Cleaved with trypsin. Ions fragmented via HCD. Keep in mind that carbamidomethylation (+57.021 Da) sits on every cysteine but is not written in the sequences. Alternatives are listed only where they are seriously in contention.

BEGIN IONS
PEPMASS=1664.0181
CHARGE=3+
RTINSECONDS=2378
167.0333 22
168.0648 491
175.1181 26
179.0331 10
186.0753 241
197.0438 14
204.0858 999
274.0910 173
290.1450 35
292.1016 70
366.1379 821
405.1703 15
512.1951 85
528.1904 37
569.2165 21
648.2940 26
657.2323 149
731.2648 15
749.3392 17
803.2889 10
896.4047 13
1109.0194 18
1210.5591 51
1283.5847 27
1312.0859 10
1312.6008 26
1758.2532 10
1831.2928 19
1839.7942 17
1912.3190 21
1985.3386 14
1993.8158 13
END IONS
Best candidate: SLGSGGSVSQLFSNFTGSVDDR plus an N-glycan near 2773 Da; its composition is open (confidence 90%)
What each peak is: 175.1181 is y1; 290.1450 is y2; 405.1703 is y3; 648.2940 is y6; 749.3392 is y7; 896.4047 is y8; 168.0648 is HexNAc-2H2O oxonium; 186.0753 is HexNAc-H2O oxonium; 204.0858 is HexNAc oxonium; 274.0910 is NeuAc-H2O oxonium; 292.1016 is NeuAc oxonium; 366.1379 is HexHexNAc oxonium; 528.1904 is Hex2HexNAc oxonium; 657.2323 is HexHexNAcNeuAc oxonium; 1109.0194 is Y0^2; 1210.5591 is Y1^2; 1312.0859 is Y2^2